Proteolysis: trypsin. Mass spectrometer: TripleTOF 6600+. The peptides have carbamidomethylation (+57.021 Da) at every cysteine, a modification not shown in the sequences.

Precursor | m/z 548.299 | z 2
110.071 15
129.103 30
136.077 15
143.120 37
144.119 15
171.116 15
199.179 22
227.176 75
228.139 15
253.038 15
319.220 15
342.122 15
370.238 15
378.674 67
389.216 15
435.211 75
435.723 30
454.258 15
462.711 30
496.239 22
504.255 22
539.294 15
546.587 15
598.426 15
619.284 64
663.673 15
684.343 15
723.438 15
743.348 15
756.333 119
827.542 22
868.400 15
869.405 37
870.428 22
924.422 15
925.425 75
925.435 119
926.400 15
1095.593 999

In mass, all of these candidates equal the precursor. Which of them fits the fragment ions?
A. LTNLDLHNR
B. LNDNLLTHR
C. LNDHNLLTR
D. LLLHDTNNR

D fits best. Counting the matched b and y ions gives 0 for A, 0 for B, 0 for C and 7 for D.

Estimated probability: 0.98
Peak annotations:
y4+	504.26
y5+	619.28
y6+	756.33
y6++	378.67
y7+	869.41
y7++	435.21
b2+	227.18
a2+	199.18
precursor-H2O++	539.29
precursor+	1095.59
H immonium	110.07